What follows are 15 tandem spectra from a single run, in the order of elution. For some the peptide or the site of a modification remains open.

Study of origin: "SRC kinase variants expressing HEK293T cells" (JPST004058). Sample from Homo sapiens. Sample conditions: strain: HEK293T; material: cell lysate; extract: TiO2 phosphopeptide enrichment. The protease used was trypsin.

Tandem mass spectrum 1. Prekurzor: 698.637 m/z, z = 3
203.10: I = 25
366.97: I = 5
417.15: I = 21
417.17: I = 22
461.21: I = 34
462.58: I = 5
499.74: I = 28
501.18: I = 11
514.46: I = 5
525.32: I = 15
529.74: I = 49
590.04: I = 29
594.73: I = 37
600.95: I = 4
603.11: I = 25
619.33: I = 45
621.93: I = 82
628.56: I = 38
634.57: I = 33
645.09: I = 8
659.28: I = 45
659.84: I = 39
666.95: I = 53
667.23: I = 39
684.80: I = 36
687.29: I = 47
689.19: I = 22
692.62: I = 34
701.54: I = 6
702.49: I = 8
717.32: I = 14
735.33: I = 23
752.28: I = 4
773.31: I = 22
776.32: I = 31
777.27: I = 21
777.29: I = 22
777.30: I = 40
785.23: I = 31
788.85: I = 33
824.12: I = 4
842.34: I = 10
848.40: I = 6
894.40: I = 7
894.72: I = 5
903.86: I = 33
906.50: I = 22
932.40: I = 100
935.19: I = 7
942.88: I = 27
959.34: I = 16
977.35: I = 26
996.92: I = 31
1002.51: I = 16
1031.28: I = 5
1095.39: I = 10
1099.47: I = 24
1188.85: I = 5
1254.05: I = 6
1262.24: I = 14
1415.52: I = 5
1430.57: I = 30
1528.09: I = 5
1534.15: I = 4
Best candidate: TEGETEVKKDEAGENY[+79.9663]SK
Assignment confidence: 90%
Molecular formula: C83H133N22O39P
Theoretical neutral mass: 2092.8838 Da
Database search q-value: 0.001
Measured neutral mass: 2092.889 Da
Fragment ions: {"y6": 777.29, "y8": 977.35, "y13++": 788.85, "y16++": 932.40, "y16+++": 621.93, "y17++": 996.92, "b4": 417.17, "b9": 1002.51, "y8-H2O": 959.34, "prec-H2O+++": 692.62}

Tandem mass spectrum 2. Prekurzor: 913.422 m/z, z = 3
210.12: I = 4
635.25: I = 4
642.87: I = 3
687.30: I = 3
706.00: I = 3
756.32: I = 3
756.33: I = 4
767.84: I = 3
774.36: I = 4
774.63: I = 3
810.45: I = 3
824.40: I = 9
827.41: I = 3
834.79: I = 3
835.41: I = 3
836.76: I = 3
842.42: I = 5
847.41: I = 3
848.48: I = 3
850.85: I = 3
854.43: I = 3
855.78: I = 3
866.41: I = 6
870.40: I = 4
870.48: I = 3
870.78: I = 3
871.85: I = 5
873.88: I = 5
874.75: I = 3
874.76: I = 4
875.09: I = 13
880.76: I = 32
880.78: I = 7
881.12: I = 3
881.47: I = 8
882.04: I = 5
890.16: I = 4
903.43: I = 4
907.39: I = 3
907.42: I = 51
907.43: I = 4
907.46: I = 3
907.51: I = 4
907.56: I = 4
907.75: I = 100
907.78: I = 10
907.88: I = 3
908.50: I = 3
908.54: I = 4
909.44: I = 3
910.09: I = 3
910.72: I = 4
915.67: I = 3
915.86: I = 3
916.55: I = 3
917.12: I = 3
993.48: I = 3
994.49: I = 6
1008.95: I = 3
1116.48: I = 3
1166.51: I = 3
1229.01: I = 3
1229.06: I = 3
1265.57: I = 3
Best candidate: ERPVQSLKTS[+79.9663]RDTS[+79.9663]PSSGSAVSSSK
Assignment confidence: 25%
Could also be: ERPVQSLKTSRDT[+79.9663]S[+79.9663]PSSGSAVSSSK - 10%; ERPVQSLKT[+79.9663]SRDTS[+79.9663]PSSGSAVSSSK - 10%
Measured neutral mass: 2737.244 Da
Fragment ions, taking the likeliest candidate: {"y11": 993.48, "y24+++": 870.40, "b7": 810.45, "b17++": 1008.95, "b20++": 1116.48, "b14-H3PO4++": 824.40, "prec-H3PO4+++": 880.76, "prec-H2O+++": 907.42, "prec-NH3+++": 907.75}

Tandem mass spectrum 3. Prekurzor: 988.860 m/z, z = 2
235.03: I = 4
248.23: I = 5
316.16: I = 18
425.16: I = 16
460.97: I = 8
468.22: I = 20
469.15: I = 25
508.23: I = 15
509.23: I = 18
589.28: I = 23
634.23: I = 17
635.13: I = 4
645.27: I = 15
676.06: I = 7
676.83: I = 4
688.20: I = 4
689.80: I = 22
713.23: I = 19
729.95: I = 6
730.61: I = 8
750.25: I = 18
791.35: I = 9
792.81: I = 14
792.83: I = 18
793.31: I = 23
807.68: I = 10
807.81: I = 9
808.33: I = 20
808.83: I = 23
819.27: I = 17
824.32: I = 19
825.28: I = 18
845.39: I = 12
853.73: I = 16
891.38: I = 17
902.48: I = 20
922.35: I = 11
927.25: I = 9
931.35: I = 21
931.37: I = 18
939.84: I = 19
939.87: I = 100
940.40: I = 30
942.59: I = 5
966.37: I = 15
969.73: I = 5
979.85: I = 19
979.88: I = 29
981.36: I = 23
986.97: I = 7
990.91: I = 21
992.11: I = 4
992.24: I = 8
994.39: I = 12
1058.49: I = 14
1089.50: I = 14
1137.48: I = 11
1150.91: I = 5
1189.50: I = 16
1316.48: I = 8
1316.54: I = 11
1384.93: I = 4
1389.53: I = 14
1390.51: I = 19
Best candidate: DLTHS[+79.9663]DSES[+79.9663]SLHMSDR
Assignment confidence: 45%
Could also be: DLTHS[+79.9663]DS[+79.9663]ESSLHMSDR - 20%; DLT[+79.9663]HSDSES[+79.9663]SLHMSDR - 5%; DLTHSDS[+79.9663]ES[+79.9663]SLHMSDR - 5%
Measured neutral mass: 1975.705 Da
Fragment ions, taking the likeliest candidate: {"y4": 508.23, "y5": 645.27, "y7": 845.39, "y15++": 931.35, "b5": 634.23, "y8-H2O": 994.39, "y15-H2O++": 922.35, "prec-H3PO4++": 939.87, "prec-H2O++": 979.85}

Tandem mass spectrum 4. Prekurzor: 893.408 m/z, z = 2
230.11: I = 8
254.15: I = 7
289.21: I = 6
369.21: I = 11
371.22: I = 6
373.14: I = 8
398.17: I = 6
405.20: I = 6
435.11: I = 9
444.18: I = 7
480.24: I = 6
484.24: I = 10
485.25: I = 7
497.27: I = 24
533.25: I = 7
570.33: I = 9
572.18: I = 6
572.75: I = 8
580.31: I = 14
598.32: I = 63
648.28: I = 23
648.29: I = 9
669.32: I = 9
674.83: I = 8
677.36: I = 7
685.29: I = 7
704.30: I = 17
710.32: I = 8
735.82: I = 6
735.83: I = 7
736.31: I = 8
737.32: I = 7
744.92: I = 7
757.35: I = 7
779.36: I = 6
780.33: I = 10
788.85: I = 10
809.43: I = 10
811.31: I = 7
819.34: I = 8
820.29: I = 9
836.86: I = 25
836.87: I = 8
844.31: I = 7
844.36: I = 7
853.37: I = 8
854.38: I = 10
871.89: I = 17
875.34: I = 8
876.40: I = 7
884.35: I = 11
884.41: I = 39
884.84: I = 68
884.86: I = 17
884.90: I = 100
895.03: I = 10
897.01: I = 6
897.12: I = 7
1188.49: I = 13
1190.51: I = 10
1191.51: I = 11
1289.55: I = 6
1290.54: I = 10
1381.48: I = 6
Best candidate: LPSAQTPNGTDY[+79.9663]VASGK
Assignment confidence: 85%
Molecular formula: C73H117N20O30P
Theoretical neutral mass: 1784.7982 Da
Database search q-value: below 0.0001
Measured neutral mass: 1784.801 Da
Fragment ions: {"y6": 704.30, "y7": 819.34, "y11": 1188.49, "y12": 1289.55, "y16++": 836.86, "b4": 369.21, "b5": 497.27, "b6": 598.32, "b8": 809.43, "y14-H2O++": 735.82, "y14-NH3++": 736.31, "b5-NH3": 480.24, "b6-H2O": 580.31, "b7-H2O": 677.36, "a6": 570.33, "prec-H2O++": 884.41, "prec-NH3++": 884.90}

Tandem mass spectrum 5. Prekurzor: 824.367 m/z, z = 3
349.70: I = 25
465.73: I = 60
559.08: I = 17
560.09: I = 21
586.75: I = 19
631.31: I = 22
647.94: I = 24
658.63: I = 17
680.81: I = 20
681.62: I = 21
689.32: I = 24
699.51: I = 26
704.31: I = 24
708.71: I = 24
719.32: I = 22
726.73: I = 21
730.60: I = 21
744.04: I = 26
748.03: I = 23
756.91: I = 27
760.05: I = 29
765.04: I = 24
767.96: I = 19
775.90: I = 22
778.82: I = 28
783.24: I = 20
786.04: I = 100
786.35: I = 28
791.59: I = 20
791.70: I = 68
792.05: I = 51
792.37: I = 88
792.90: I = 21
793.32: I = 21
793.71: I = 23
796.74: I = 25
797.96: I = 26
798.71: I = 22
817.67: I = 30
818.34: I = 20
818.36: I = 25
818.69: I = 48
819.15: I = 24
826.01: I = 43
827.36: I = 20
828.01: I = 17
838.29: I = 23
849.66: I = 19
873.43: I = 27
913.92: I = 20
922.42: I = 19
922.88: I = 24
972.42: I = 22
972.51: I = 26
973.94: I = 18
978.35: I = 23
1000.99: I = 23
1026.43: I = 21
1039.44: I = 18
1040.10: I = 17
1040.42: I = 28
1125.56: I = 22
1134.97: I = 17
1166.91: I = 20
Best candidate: DSLITPHVS[+79.9663]RSSTPRES[+79.9663]PC[+57.0215]GK
Assignment confidence: 5%
Could also be: DSLITPHVS[+79.9663]RSST[+79.9663]PRESPC[+57.0215]GK - 5%; DSLITPHVSRS[+79.9663]STPRES[+79.9663]PC[+57.0215]GK - 5%; DSLITPHVSRSS[+79.9663]TPRES[+79.9663]PC[+57.0215]GK - 5%
Measured neutral mass: 2470.079 Da
Fragment ions, taking the likeliest candidate: {"y15++": 922.88, "b12++": 680.81, "y16-H3PO4++": 922.42, "b16-NH3++": 913.92, "prec-H3PO4+++": 791.70, "prec-H2O+++": 818.36, "prec-NH3+++": 818.69}

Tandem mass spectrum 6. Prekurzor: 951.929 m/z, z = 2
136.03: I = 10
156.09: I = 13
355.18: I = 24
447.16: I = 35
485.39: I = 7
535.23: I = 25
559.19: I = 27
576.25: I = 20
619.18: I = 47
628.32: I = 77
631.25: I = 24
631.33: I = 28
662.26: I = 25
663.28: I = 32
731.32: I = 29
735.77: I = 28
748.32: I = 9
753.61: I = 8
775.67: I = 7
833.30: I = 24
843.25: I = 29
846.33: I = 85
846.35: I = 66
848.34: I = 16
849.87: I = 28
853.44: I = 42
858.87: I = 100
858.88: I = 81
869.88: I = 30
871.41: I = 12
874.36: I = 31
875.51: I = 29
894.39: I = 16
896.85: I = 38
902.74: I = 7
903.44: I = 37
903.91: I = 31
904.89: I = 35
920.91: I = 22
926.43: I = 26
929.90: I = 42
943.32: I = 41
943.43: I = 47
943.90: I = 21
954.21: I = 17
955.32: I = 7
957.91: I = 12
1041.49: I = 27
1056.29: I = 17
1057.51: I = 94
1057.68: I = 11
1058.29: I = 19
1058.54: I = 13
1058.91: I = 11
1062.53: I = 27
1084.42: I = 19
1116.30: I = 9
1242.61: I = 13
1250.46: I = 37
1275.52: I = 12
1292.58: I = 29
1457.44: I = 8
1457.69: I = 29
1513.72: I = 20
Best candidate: VSPASSVDSNIPSSQGY[+79.9663]K
Assignment confidence: 90%
Molecular formula: C77H124N21O33P
Theoretical neutral mass: 1901.8408 Da
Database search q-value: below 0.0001
Measured neutral mass: 1901.843 Da
Fragment ions: {"y3": 447.16, "y5": 662.26, "y7": 846.33, "y11": 1275.52, "y13++": 731.32, "y16++": 858.88, "b7": 628.32, "b11": 1057.51, "b16": 1513.72, "y16-H2O++": 849.87, "b10-H2O": 926.43, "prec-NH3++": 943.43}

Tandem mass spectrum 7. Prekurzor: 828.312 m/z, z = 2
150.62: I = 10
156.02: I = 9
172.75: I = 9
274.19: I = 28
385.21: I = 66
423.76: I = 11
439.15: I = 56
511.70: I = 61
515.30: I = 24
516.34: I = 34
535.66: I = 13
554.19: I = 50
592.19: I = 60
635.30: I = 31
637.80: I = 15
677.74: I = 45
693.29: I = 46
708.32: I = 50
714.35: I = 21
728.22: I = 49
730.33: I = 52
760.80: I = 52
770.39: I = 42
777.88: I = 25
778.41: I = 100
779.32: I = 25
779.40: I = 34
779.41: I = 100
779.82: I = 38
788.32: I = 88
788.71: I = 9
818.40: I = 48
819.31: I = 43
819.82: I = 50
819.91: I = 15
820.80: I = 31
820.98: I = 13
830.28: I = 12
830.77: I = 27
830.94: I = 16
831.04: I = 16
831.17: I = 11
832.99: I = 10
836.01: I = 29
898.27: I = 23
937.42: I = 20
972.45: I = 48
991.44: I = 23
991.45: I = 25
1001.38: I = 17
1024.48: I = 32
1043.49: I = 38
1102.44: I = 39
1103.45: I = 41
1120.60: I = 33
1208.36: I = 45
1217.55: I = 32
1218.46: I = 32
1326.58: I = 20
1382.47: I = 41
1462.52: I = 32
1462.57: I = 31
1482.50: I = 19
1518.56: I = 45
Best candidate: HGDEDTY[+79.9663]Y[+79.9663]LQVR
Assignment confidence: 99%
Molecular formula: C65H96N18O29P2
Theoretical neutral mass: 1654.6066 Da
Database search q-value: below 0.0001
Measured neutral mass: 1654.609 Da
Fragment ions: {"y2": 274.19, "y6": 1001.38, "y7": 1102.44, "y11": 1518.56, "b4": 439.15, "b5": 554.19, "b7": 898.27, "y3-NH3": 385.21, "prec-H3PO4++": 779.32, "prec-H2O++": 819.31, "prec-H3PO4++ isotope": 779.82, "prec-H2O++ isotope": 819.82}

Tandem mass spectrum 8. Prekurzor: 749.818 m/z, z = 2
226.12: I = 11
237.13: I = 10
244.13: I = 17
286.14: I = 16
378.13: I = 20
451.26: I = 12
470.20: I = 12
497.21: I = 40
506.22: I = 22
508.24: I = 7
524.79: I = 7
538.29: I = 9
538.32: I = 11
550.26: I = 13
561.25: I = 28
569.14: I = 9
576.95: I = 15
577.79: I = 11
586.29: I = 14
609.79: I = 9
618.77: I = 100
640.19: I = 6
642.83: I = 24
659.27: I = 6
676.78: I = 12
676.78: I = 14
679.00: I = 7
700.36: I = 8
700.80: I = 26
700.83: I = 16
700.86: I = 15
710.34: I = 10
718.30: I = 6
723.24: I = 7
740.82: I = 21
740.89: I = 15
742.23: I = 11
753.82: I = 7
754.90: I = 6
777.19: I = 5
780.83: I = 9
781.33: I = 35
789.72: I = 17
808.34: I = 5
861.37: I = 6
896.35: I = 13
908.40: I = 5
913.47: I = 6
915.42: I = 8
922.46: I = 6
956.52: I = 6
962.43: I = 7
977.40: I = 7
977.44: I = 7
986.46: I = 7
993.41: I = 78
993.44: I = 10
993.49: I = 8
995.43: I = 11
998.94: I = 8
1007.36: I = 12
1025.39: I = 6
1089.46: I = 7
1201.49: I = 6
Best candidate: FDDKPDY[+79.9663]SYLR
Assignment confidence: 90%
Could also be: FDDKPDYSY[+79.9663]LR - 10%
Molecular formula: C65H92N15O24P
Theoretical neutral mass: 1497.6177 Da
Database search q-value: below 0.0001
Measured neutral mass: 1497.621 Da
Fragment ions, taking the likeliest candidate: {"y3": 451.26, "y4": 538.29, "y5": 781.33, "y6": 896.35, "y7": 993.41, "y7++": 497.21, "y8++": 561.25, "y9++": 618.77, "b3": 378.13, "b4": 506.22, "b6": 718.30, "prec-H3PO4++": 700.83, "prec-H2O++": 740.82}

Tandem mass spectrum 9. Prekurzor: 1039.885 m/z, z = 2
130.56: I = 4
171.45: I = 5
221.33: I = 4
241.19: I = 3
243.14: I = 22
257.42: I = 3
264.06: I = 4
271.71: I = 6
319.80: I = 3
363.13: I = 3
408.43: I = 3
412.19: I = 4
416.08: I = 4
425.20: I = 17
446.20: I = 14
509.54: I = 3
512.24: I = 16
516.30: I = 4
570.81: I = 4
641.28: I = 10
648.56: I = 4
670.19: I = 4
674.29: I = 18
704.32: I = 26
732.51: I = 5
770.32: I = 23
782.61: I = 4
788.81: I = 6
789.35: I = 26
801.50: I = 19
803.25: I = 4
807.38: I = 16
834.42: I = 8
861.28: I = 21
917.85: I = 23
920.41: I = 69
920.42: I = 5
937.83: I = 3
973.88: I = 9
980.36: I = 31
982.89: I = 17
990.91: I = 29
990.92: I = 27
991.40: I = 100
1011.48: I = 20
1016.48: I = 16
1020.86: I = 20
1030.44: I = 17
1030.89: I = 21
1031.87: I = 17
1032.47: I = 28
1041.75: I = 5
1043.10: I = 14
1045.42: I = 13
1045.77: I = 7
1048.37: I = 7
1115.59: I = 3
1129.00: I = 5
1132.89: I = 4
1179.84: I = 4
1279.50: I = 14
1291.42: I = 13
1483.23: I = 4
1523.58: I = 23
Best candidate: KMADTSS[+79.9663]MDEDFESDYK
Assignment confidence: 40%
Could also be: KMADTS[+79.9663]SMDEDFESDYK - 35%; KMADT[+79.9663]SSMDEDFESDYK - 15%
Measured neutral mass: 2077.755 Da
Fragment ions, taking the likeliest candidate: {"y3": 425.20, "y4": 512.24, "y5": 641.28, "b4": 446.20, "b11": 1291.42, "y6-H2O": 770.32, "b16-H3PO4++": 917.85, "prec-H3PO4++": 990.91, "prec-H2O++": 1030.89}

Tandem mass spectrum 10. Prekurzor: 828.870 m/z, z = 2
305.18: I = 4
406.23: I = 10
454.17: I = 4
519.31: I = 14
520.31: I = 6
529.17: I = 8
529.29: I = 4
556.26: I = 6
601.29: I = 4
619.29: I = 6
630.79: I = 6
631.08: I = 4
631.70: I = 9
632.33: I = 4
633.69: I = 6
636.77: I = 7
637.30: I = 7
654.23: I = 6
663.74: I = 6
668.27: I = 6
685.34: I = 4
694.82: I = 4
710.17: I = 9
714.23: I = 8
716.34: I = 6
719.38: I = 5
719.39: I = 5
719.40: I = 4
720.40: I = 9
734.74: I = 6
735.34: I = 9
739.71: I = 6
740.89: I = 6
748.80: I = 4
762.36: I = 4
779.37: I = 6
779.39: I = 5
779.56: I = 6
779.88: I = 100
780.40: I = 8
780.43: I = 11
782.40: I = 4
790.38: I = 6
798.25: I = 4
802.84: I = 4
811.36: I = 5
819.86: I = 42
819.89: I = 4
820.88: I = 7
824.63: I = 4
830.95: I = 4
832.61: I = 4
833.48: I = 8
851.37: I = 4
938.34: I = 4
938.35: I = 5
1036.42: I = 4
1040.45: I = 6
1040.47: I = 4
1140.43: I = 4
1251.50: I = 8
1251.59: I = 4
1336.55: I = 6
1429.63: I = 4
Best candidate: KTGS[+79.9663]Y[+79.9663]GALAEITASK
Assignment confidence: 65%
Could also be: KT[+79.9663]GSY[+79.9663]GALAEITASK - 20%
Measured neutral mass: 1655.725 Da
Fragment ions, taking the likeliest candidate: {"y3": 305.18, "y4": 406.23, "y5": 519.31, "y7": 719.39, "b4": 454.17, "b8": 938.34, "b11": 1251.50, "b10-H3PO4": 1040.45, "b12-NH3++": 668.27, "prec-H3PO4++": 779.88, "prec-H2O++": 819.86}

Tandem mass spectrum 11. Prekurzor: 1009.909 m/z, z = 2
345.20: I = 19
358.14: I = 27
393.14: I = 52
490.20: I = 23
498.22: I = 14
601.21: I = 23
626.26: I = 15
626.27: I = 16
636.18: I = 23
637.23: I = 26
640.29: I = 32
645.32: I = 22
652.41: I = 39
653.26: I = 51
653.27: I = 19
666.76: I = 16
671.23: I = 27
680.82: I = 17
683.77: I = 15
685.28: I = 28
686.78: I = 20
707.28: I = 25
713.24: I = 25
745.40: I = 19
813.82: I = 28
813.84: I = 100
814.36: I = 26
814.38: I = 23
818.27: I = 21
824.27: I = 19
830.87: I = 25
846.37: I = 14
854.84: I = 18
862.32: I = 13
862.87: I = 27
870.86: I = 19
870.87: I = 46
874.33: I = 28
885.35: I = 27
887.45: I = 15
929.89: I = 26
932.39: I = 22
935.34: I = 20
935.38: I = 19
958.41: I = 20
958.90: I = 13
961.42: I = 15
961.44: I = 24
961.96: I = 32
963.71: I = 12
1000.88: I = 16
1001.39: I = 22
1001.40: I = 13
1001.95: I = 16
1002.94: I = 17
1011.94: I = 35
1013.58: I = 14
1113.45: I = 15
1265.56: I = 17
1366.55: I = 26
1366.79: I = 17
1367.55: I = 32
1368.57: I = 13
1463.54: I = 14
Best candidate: DYNPYPY[+79.9663]SDAINTYDK
Assignment confidence: 80%
Could also be: DYNPYPYS[+79.9663]DAINTYDK - 5%
Measured neutral mass: 2017.803 Da
Fragment ions, taking the likeliest candidate: {"y5": 640.29, "y11": 1366.55, "y11++": 683.77, "y13++": 813.84, "y14++": 870.86, "b3": 393.14, "b4": 490.20, "b5": 653.26, "y10-H2O++": 626.26, "prec-H2O++": 1000.88, "prec-NH3++": 1001.39, "PYPY[+79.9663] internal": 601.21, "y11 isotope": 1367.55}

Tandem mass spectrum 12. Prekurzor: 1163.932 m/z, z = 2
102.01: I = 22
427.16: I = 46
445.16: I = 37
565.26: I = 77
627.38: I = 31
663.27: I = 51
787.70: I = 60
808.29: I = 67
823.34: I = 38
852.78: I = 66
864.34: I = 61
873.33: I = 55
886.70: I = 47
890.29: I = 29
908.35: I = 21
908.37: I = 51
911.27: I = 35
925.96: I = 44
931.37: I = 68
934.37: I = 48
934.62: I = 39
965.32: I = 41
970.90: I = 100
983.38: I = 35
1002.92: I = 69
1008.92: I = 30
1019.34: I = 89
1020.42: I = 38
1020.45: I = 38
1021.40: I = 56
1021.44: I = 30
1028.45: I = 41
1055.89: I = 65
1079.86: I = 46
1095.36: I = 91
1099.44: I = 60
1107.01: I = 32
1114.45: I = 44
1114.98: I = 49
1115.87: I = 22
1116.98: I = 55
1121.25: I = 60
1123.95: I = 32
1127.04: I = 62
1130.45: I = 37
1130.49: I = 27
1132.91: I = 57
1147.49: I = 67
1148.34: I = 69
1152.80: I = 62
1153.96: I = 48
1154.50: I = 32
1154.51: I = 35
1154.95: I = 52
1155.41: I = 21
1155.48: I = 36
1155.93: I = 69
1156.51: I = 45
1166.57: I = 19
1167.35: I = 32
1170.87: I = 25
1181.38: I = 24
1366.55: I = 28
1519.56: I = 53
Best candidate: HC[+57.0215]FSC[+57.0215]TDGY[+79.9663]VLVY[+79.9663]STDSR
Assignment confidence: 45%
Could also be: HC[+57.0215]FS[+79.9663]C[+57.0215]TDGYVLVY[+79.9663]STDSR - 30%; HC[+57.0215]FSC[+57.0215]T[+79.9663]DGYVLVY[+79.9663]STDSR - 15%
Measured neutral mass: 2325.849 Da
Fragment ions, taking the likeliest candidate: {"y5": 565.26, "y6": 808.29, "y8": 1020.45, "b3": 445.16, "b8": 965.32, "b12": 1519.56, "b3-H2O": 427.16, "b7-H2O": 890.29, "prec-NH3++": 1155.41}

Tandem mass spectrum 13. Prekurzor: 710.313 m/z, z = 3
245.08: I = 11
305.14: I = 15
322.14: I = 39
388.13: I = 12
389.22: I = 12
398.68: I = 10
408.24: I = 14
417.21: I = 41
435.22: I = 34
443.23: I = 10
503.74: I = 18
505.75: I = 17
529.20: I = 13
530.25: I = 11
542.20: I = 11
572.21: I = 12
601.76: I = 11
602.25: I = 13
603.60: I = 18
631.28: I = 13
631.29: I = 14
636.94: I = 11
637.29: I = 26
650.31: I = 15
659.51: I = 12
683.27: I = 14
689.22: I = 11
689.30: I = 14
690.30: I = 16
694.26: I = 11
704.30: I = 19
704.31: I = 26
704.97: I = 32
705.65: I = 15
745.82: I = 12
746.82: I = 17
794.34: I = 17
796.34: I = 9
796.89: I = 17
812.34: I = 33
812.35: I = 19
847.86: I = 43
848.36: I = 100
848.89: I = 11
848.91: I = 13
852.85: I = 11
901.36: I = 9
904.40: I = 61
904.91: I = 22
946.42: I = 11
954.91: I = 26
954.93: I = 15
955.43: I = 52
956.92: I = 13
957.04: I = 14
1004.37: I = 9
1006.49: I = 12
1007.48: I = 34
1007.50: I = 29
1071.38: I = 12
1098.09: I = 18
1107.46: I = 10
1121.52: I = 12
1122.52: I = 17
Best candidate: GYTLADEEEDPLIY[+79.9663]QHR
Assignment confidence: 99%
Molecular formula: C90H134N23O35P
Theoretical neutral mass: 2127.9150 Da
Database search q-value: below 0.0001
Measured neutral mass: 2127.917 Da
Fragment ions: {"y4": 683.27, "y5": 796.34, "y5++": 398.68, "y7": 1006.49, "y7++": 503.74, "y8": 1121.52, "y10++": 690.30, "y12++": 812.34, "y13++": 847.86, "y14++": 904.40, "y15++": 954.93, "b3": 322.14, "b4": 435.22, "y11-H2O++": 745.82, "y15-NH3++": 946.42, "b4-H2O": 417.21, "prec-H2O+++": 704.31, "EEE internal": 388.13}

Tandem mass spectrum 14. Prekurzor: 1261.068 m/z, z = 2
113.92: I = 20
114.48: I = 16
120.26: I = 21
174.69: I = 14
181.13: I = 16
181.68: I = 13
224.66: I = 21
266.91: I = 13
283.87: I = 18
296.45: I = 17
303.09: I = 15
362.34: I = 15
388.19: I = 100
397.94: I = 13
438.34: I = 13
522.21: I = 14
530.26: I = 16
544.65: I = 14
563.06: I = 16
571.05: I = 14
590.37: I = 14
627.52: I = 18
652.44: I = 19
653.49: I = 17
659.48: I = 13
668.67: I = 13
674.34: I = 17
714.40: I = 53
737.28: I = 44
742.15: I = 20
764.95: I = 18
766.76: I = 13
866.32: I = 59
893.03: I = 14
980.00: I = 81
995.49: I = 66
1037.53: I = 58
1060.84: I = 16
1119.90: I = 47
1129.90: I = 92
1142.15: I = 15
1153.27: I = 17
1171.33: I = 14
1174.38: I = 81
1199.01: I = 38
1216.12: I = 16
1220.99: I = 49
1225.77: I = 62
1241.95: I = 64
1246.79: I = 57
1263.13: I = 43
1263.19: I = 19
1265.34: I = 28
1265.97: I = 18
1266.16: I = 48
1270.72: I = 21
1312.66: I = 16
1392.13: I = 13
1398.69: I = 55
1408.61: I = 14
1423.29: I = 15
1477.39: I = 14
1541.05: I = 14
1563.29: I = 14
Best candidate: VWAHY[+79.9663]EEQPVEEVMPVLEEK
Assignment confidence: 60%
Measured neutral mass: 2520.121 Da
Fragment ions: {"y6": 714.40, "y12": 1398.69, "b5": 737.28, "b6": 866.32}

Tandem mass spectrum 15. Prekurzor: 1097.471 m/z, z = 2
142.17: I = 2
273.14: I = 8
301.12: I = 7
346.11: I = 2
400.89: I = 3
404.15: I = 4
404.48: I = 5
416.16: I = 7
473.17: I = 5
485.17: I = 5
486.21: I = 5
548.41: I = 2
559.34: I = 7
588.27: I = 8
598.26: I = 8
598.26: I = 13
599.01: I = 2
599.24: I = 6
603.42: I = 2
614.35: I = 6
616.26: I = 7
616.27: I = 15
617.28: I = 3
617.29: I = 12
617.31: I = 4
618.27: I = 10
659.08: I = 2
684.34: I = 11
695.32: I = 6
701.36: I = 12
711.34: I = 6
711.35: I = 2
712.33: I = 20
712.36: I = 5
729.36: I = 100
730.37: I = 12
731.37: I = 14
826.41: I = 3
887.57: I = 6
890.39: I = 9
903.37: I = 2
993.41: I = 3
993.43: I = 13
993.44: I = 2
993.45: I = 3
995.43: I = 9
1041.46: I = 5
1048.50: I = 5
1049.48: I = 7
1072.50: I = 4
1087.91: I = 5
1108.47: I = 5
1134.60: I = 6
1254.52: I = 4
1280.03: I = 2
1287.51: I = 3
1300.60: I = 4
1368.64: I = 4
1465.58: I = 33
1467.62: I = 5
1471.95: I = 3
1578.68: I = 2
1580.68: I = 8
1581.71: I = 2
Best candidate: NWDSLIPDEMPDS[+79.9663]PIQEK
Assignment confidence: 90%
Molecular formula: C92H141N22O36PS
Theoretical neutral mass: 2192.9337 Da
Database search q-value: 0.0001
Measured neutral mass: 2192.927 Da
Fragment ions: {"y5": 614.35, "y8": 993.43, "y12": 1465.58, "y13": 1578.68, "b3": 416.16, "b5": 616.27, "b6": 729.36, "b7": 826.41, "b5-H2O": 598.26, "b6-H2O": 711.34, "b6-NH3": 712.33, "a2": 273.14, "a6": 701.36, "prec-H3PO4++": 1048.50, "PDEM internal": 473.17}